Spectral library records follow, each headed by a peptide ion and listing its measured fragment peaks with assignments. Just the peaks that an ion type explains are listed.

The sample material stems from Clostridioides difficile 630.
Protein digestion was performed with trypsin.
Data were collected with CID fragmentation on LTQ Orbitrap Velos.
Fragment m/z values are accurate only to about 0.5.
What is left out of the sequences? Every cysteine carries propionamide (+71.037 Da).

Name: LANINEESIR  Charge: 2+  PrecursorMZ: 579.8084
185.1  397 (b2)
299.2  1377 (b3)
317.2  789 (y5++)
375.2  1301 (y3)
384.3  1987 (a4)
412.3  1293 (b4)
413.3  351 (b4 M+1)
479.0  842 (y8-H2O++)
487.9  3210 (y8++)
504.4  1611 (y4)
505.4  335 (y4 M+1)
509.4  425 (b5-NH3)
526.4  577 (b5)
570.6  3936 (prec-H2O++)
633.4  1809 (y5)
638.5  673 (b6-NH3)
655.5  476 (b6)
729.4  379 (y6-H2O)
747.4  10000 (y6)
748.5  1542 (y6 M+1)
767.5  748 (b7-NH3)
784.5  456 (b7)
860.5  2246 (y7)
861.6  424 (y7 M+1)
871.5  326 (b8)
974.6  3167 (y8)
975.6  696 (y8 M+1)
984.7  346 (b9)
1045.7  387 (y9)
Estimated probability: 99%

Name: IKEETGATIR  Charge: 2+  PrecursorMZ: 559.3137
242.2  1104 (b2)
371.2  902 (b3)
389.3  280 (y3)
460.4  234 (y4)
502.9  4482 (y9++)
517.4  1292 (y5)
518.5  449 (y5 M+1)
550.5  3811 (prec-H2O++)
618.4  1735 (y6)
619.4  480 (y6 M+1)
747.5  2600 (y7)
748.4  691 (y7 M+1)
858.5  485 (y8-H2O)
859.6  211 (y8-H2O M+1)
876.5  10000 (y8)
877.5  3528 (y8 M+1)
943.7  229 (b9)
Estimated probability: 99%

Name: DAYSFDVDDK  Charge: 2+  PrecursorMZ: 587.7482
187.0  535 (b2)
262.1  592 (y2)
350.1  1466 (b3)
377.2  1259 (y3)
419.2  448 (b4-H2O)
437.2  1466 (b4)
438.2  412 (b4 M+1)
476.3  569 (y4)
494.8  5342 (y8++)
566.3  1664 (b5-H2O)
567.1  552 (b5-H2O M+1)
578.6  6338 (prec-H2O++)
738.4  4385 (y6)
798.4  601 (b7)
807.4  345 (y7-H2O)
825.4  10000 (y7)
826.4  338 (y7 M+1)
913.4  346 (b8)
988.5  5186 (y8)
989.5  288 (y8 M+1)
Estimated probability: 99%

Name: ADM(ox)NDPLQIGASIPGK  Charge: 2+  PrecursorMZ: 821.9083
301.1  10000 (y3)
414.4  922 (y4)
501.4  1383 (y5)
545.3  775 (b5-H2O)
563.1  3779 (b5)
629.4  8174 (y7)
630.4  2126 (y7 M+1)
729.0  2249 (y14++)
742.4  4553 (y8)
743.5  1425 (y8 M+1)
773.4  1481 (b7)
774.5  939 (b7 M+1)
786.4  941 (y15++)
812.9  4373 (prec-H2O++)
870.6  1913 (y9)
884.3  900 (b8-NH3)
901.3  2893 (b8)
902.4  1165 (b8 M+1)
997.5  1870 (b9-NH3)
998.5  990 (b9-NH3 M+1)
1014.5  5562 (b9)
1015.5  2607 (b9 M+1)
1071.6  965 (b10)
1080.7  6924 (y11)
1081.7  3767 (y11 M+1)
1195.7  1088 (y12)
1211.5  938 (b12-H2O)
1229.6  1858 (b12)
1230.5  756 (b12 M+1)
1309.8  1066 (y13)
1324.7  6592 (b13-H2O)
1325.7  5884 (b13-H2O M+1)
1342.6  9292 (b13)
1343.6  7021 (b13 M+1)
Estimated probability: 99%